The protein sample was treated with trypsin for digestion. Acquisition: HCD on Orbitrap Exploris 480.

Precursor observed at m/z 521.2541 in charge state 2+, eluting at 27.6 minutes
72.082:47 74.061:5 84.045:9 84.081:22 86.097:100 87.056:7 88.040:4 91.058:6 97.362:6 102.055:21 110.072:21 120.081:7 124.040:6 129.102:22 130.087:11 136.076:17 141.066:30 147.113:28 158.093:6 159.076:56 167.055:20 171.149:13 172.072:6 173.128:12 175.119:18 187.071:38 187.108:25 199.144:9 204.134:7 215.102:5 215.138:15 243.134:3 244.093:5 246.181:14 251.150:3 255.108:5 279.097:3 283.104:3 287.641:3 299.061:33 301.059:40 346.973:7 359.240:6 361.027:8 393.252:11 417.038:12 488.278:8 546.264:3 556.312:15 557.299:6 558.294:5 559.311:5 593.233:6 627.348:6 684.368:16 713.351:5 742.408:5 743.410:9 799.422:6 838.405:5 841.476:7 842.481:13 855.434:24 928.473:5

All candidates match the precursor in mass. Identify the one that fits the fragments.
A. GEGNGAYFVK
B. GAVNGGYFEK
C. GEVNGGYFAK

(A)

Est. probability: 0.99
Labelled peaks: 72.082 -> V immonium; 84.045 -> E-H2O immonium; 84.081 -> K-NH3 immonium; 87.056 -> N immonium; 102.055 -> E immonium; 120.081 -> F immonium; 129.102 -> y1-H2O; 130.087 -> y1-NH3; 136.076 -> Y immonium; 147.113 -> y1; 159.076 -> a2; 187.071 -> b2; 244.093 -> b3; 246.181 -> y2; 393.252 -> y3; 556.312 -> y4; 627.348 -> y5; 684.368 -> y6; 838.405 -> y8-NH3; 855.434 -> y8